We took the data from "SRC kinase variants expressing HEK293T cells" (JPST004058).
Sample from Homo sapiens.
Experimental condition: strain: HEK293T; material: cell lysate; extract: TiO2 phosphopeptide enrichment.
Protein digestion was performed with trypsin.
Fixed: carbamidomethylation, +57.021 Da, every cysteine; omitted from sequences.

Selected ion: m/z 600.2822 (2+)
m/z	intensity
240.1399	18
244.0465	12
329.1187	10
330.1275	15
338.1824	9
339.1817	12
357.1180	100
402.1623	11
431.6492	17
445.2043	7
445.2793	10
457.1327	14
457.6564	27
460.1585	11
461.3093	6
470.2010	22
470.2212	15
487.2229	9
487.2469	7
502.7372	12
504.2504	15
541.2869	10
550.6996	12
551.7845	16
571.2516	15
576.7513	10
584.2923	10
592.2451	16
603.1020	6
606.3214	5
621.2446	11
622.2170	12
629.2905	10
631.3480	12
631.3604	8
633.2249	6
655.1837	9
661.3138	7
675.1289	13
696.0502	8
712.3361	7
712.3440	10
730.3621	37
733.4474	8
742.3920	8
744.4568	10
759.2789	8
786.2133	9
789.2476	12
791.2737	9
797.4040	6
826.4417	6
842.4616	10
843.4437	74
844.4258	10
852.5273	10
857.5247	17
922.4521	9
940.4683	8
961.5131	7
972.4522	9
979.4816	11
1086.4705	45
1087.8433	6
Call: IY[Phospho]LEPPTMR (confidence 0.98)
PTMs: phosphorylation on Y2
Formula: C51H83N12O17PS
Monoisotopic mass: 1198.5457 Da
Explained intensity: 35%
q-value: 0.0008
Protein match: Golgi phosphoprotein 3-like (GOLPH3L, Q9H4A5)
Location: 89-97
Residues whose order the peaks leave open: E4-P5, P6-R9
Annotation:
- 357.1180: b2
- 470.2010: b3
- 504.2504: y4
- 584.2923: y5-NH3
- 712.3440: y6-H2O
- 730.3621: y6
- 843.4437: y7
- 1086.4705: y8